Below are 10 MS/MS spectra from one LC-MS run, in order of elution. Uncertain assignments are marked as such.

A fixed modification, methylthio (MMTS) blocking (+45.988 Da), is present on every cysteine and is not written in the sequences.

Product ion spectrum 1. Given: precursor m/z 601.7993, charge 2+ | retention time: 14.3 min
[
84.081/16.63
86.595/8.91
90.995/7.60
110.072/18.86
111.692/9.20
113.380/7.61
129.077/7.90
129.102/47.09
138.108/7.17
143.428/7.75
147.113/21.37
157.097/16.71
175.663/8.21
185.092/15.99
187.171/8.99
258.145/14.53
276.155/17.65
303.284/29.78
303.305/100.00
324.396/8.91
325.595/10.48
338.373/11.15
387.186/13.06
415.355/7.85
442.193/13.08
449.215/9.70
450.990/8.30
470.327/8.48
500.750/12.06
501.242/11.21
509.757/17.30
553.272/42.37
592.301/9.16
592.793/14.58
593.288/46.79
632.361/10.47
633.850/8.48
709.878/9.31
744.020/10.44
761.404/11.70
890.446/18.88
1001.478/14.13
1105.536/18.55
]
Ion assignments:
  147.113 y1
  276.155 y2
  632.361 y5
  761.404 y6
  890.446 y7
  509.757 y8++
  1105.536 y9
  553.272 y9++
  185.092 b2
  442.193 b4
  129.102 y1-H2O
  258.145 y2-H2O
  387.186 y3-H2O
  1001.478 y8-NH3
  500.750 y8-H2O++
  501.242 y8-NH3++
  157.097 a2
  592.793 p-H2O++
  593.288 p-NH3++
  84.081 immonium K-NH3
ID: PSQEEKVEEK
Probability correct: 99%
Modified residues: none
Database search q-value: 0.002
Species: Mus musculus
Observed mass: 1201.584 Da

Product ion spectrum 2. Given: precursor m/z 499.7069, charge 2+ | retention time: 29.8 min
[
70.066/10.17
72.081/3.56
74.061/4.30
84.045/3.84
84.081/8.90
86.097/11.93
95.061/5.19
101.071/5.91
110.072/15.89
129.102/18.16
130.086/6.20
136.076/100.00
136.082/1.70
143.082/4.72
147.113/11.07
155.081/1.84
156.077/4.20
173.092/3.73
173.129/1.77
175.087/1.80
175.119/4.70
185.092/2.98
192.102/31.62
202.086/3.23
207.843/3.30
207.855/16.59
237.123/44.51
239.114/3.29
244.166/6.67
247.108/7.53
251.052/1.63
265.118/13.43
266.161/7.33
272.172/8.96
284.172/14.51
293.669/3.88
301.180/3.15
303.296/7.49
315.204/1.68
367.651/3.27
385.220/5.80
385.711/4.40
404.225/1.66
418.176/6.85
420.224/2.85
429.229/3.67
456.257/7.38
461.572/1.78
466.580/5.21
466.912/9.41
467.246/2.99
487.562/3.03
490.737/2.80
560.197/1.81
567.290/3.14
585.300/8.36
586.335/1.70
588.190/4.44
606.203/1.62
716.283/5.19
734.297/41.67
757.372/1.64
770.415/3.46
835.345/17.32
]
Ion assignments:
  147.113 y1
  284.172 y2
  385.220 y3
  456.257 y4
  585.300 y5
  734.297 y6
  367.651 y6++
  835.345 y7
  418.176 y7++
  265.118 b2
  129.102 y1-H2O
  130.086 y1-NH3
  266.161 y2-H2O
  567.290 y5-H2O
  716.283 y6-H2O
  247.108 b2-H2O
  237.123 a2
  155.081 int(AT-H2O)
  173.092 int(AT)
  239.114 int(TH)
  251.052 int(TC)
  74.061 immonium T
  84.045 immonium E-H2O
  84.081 immonium K-NH3
  110.072 immonium H
  136.076 immonium Y
ID: YTCEATHK
Probability correct: 99%
Modified residues: only the fixed ones
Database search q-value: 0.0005
Observed mass: 997.399 Da

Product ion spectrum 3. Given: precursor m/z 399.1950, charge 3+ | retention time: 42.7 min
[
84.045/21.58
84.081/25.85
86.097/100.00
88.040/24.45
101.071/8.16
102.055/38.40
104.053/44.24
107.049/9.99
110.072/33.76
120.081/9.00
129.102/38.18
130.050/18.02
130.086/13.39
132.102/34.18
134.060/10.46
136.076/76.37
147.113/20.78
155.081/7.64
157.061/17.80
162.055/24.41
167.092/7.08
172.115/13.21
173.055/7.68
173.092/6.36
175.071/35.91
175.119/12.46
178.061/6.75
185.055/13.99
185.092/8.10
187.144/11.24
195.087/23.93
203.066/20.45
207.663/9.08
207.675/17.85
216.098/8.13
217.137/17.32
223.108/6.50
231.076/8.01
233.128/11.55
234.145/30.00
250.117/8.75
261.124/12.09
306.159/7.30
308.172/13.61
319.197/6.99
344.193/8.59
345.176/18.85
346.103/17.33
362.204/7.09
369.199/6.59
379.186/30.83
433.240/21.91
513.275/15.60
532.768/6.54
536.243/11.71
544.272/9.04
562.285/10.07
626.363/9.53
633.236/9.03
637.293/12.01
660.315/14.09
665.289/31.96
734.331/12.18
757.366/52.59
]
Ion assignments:
  175.119 y1
  306.159 y2
  660.315 y5
  757.366 y6
  379.186 y6++
  532.768 y9++
  217.137 a2
  308.172 int(IGH)
  84.045 immonium E-H2O
  86.097 immonium L/I
  101.071 immonium Q
  102.055 immonium E
  104.053 immonium M
  110.072 immonium H
ID: MIGHPPQEMR
Probability correct: 75%
Other candidates: other 25%
Observed mass: 1194.563 Da

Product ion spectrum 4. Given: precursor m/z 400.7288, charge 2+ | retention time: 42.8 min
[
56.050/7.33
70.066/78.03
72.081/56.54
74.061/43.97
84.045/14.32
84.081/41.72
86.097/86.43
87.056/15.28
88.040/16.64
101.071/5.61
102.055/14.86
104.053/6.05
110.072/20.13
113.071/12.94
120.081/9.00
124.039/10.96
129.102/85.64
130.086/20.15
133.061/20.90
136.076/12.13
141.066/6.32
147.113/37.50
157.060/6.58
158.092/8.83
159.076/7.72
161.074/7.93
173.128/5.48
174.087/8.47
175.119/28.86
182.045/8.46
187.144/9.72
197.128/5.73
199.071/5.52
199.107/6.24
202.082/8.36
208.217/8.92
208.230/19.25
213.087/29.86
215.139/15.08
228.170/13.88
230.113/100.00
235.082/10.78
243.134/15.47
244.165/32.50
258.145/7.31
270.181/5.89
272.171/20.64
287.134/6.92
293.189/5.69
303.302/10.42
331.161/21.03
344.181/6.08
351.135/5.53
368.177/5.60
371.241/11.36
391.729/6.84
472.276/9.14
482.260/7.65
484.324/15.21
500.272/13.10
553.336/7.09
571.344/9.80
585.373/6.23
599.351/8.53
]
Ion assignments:
  133.061 y1
  230.113 y2
  331.161 y3
  228.170 b2
  571.344 b5
  213.087 y2-NH3
  553.336 b5-H2O
  344.181 int(LET)
  472.276 int(KLET)
  70.066 immonium P
  72.081 immonium V
  74.061 immonium T
  84.045 immonium E-H2O
  84.081 immonium K-NH3
  86.097 immonium L/I
  87.056 immonium N
  102.055 immonium E
ID: VKLETPN
Probability correct: 85%
Other candidates: other 15%
Modified residues: none
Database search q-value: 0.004
Species: Mus musculus
Observed mass: 799.443 Da

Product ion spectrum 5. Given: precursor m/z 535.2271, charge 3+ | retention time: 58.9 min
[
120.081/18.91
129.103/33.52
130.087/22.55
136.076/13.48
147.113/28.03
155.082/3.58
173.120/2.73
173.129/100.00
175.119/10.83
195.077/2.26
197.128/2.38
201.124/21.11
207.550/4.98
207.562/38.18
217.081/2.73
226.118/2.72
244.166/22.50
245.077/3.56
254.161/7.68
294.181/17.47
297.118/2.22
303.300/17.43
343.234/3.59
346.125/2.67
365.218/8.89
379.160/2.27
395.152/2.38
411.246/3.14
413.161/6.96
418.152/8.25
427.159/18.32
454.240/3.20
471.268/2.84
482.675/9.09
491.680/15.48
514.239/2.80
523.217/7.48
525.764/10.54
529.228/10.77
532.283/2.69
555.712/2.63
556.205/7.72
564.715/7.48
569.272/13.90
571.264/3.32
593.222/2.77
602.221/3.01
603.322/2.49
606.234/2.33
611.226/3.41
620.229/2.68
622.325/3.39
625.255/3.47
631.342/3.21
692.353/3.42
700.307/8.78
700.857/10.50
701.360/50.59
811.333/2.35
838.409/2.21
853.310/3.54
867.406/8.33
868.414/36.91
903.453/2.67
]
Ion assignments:
  147.113 y1
  294.181 y2
  365.218 y3
  622.325 y5
  254.161 b2
  454.240 b4
  569.272 b5
  700.307 b6
  853.310 b7
  427.159 b7++
  491.680 b8++
  556.205 b9++
  620.229 b10++
  129.103 y1-H2O
  130.087 y1-NH3
  418.152 b7-H2O++
  482.675 b8-H2O++
  611.226 b10-H2O++
  529.228 p-H2O+++
  120.081 immonium F
ID: RPAEDMEEEQAFK plus an aluminium ion in place of three protons (+23.958 Da), site not determined
Probability correct: 90%
Species: Mus musculus
Observed mass: 1602.659 Da

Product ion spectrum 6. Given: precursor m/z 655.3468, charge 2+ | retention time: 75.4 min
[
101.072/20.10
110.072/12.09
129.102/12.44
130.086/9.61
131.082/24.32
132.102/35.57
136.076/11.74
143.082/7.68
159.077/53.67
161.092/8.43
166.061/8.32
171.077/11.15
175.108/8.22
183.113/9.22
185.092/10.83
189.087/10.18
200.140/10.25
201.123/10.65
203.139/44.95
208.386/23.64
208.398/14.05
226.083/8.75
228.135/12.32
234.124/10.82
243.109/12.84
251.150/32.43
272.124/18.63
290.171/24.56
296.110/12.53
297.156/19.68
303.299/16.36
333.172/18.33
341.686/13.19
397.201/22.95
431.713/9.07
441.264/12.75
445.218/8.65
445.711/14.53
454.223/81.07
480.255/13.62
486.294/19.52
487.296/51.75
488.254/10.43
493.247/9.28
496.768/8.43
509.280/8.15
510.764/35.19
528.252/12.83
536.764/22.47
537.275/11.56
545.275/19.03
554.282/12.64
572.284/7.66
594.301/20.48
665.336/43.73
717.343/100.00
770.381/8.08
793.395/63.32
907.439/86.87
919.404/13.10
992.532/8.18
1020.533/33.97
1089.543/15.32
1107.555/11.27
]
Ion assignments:
  132.102 y1
  203.139 y2
  290.171 y3
  251.150 b2
  480.255 b5
  537.275 b6
  594.301 b7
  665.336 b8
  333.172 b8++
  793.395 b9
  397.201 b9++
  907.439 b10
  454.223 b10++
  510.764 b11++
  1107.555 b12
  554.282 b12++
  445.218 b10-H2O++
  445.711 b10-NH3++
  1089.543 b12-H2O
  545.275 b12-H2O++
  509.280 a6
  131.082 int(GT-CO)
  159.077 int(GT)
  183.113 int(LS-H2O)
  200.140 int(NL-CO)
  201.123 int(LS)
  228.135 int(NL)
  243.109 int(QN)
  101.072 immonium Q
  110.072 immonium H
ID: LHGTAGGAQNLSAL
Probability correct: 99%
Modified residues: none
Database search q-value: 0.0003
Species: Mus musculus
Observed mass: 1308.679 Da

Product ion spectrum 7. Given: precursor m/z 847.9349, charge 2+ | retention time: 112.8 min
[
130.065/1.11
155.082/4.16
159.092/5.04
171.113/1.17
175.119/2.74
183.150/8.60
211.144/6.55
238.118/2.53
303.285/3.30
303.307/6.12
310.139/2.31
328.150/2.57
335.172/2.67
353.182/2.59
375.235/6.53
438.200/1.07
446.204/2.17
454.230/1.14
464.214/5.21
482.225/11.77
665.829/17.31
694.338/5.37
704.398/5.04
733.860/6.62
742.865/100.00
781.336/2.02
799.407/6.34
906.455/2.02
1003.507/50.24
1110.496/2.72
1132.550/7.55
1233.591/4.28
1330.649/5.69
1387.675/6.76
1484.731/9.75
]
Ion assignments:
  175.119 y1
  375.235 y3
  704.398 y6
  906.455 y8
  1003.507 y9
  1132.550 y10
  1233.591 y11
  1330.649 y12
  665.829 y12++
  1387.675 y13
  694.338 y13++
  1484.731 y14
  742.865 y14++
  799.407 y15++
  211.144 b2
  733.860 y14-H2O++
  183.150 a2
  155.082 int(PG)
  310.139 int(PTE-H2O)
  328.150 int(PTE)
  353.182 int(PGPT)
  482.225 int(PGPTE)
ID: PLPGPTEPSDTLDSIR
Probability correct: 99%
Modified residues: none
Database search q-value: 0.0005
Species: Mus musculus
Observed mass: 1693.855 Da

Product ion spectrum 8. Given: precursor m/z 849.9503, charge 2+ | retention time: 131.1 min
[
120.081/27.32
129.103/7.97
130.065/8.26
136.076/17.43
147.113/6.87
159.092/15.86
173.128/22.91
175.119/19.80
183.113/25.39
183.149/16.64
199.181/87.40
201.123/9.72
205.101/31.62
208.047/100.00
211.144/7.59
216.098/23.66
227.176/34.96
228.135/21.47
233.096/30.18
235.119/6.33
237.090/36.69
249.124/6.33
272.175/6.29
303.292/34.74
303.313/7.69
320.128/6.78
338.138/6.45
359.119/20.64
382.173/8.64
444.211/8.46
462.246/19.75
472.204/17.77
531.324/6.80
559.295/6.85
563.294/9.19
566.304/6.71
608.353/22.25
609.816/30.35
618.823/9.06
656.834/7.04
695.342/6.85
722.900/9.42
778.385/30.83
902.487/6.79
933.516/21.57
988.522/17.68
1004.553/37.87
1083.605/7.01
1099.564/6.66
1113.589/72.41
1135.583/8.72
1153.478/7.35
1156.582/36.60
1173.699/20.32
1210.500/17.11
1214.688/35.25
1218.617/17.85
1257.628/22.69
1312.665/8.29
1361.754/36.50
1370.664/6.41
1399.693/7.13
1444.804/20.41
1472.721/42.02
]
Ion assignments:
  237.090 y2
  338.138 y3
  695.342 y6
  1099.564 y10
  1156.582 y11
  1257.628 y12
  1472.721 y14
  227.176 b2
  933.516 b9
  1004.553 b10
  1214.688 b12
  1361.754 b13
  320.128 y3-H2O
  1083.605 b11-H2O
  1444.804 b14-H2O
  722.900 b14-H2O++
  199.181 a2
  120.081 immonium F
ID: LISQTGPVHAPIFTMS
Probability correct: 99%
Modified residues: none
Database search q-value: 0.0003
Species: Mus musculus
Observed mass: 1697.886 Da

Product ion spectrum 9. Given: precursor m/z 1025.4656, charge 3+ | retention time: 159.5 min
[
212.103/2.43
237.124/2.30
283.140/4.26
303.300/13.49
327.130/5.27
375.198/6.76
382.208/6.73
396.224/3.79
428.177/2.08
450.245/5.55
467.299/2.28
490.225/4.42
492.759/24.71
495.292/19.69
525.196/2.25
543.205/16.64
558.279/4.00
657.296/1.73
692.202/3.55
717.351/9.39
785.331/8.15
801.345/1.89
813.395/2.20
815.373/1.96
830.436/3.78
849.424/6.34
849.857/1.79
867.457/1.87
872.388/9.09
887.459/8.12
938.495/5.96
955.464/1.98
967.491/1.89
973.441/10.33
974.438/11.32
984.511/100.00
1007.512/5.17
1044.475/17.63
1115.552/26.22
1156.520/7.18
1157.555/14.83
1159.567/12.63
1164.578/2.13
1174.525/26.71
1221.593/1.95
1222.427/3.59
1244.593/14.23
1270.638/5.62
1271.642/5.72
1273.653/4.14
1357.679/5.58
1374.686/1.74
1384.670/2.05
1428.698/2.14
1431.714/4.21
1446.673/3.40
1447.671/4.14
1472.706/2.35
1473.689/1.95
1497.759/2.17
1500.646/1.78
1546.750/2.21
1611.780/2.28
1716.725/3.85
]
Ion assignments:
  375.198 y3
  490.225 y4
  717.351 y6
  830.436 y7
  887.459 y8
  984.511 y9
  492.759 y9++
  1115.552 y10
  558.279 y10++
  1244.593 y11
  1357.679 y12
  1472.706 y13
  396.224 b4
  495.292 b5
  867.457 b9
  938.495 b10
  1174.525 b12
  1500.646 b15
  1716.725 b17
  967.491 y9-NH3
  1007.512 b11-H2O
  1156.520 b12-H2O
  467.299 a5
  212.103 int(PN)
  283.140 int(PGQ)
  327.130 int(PND)
  382.208 int(PGQV)
  428.177 int(PNDT)
  543.205 int(PNDTD)
ID: LPGQVPSTSASCPNDTDLEMPGLNLDAER at M+1
Probability correct: 98%
Modified residues: only the fixed ones
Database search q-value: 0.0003
Species: Mus musculus
Observed mass: 3073.375 Da (M+1 peak)

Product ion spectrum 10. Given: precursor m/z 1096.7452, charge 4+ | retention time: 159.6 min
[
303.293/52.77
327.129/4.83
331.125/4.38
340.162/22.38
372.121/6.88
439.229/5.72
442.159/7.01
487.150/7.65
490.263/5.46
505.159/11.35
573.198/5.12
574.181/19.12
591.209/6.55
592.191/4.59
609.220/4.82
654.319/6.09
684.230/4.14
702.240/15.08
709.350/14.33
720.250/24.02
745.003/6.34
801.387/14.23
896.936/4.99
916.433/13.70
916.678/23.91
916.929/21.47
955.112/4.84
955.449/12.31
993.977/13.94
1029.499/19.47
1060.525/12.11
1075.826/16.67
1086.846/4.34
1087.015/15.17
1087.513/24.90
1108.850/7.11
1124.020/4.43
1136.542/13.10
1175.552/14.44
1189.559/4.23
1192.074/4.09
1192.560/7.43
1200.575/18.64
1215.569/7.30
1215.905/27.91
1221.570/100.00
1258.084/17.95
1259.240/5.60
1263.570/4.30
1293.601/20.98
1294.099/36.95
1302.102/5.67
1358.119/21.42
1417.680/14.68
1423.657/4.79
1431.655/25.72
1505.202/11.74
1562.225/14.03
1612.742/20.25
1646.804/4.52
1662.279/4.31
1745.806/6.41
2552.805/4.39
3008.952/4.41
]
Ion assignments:
  490.263 y4
  1060.525 y9
  1175.552 y10
  1417.680 y12
  709.350 y12++
  896.936 y15++
  993.977 y17++
  1029.499 y18++
  1087.015 y19++
  1136.542 y20++
  1200.575 y21++
  1258.084 y22++
  1293.601 y23++
  1358.119 y24++
  1431.655 y25++
  1505.202 y26++
  1562.225 y27++
  1612.742 y28++
  1662.279 y29++
  1221.570 y33+++
  505.159 b4
  592.191 b5
  720.250 b6
  1192.074 y21-NH3++
  1745.806 y31-H2O++
  372.121 b3-H2O
  487.150 b4-H2O
  574.181 b5-H2O
  702.240 b6-H2O
  331.125 int(DSQ)
  340.162 int(QPGG)
  439.229 int(PGGQV)
  1087.513 y19++ iso1
  1294.099 y23++ iso1
ID: EMEDSQPGGQVTNFFEADQVDAGHFLDNKDQEEALSLDR at M+2
Probability correct: 98%
Modified residues: none
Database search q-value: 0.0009
Species: Mus musculus
Observed mass: 4382.952 Da (M+2 peak)

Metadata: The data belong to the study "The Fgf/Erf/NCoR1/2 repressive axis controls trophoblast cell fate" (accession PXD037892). Species sampled: Mus musculus. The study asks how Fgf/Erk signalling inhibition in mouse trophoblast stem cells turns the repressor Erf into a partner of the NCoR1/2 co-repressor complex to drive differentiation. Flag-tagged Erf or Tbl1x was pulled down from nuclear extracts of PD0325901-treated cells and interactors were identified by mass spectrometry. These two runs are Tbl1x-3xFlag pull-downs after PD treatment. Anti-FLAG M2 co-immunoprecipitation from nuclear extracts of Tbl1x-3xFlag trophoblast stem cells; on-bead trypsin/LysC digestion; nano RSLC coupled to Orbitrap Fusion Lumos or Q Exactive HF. The sample: strain: TSGFP trophoblast stem cell line; material: trophoblast stem cells; genotype: Tbl1x-3xFlag overexpression; treatment: PD0325901; dose: 3 µM; extract: anti-FLAG co-immunoprecipitation of nuclear extract, on-bead digest; method: Q Exactive HF. Digested with trypsin. Spectra were acquired by HCD fragmentation.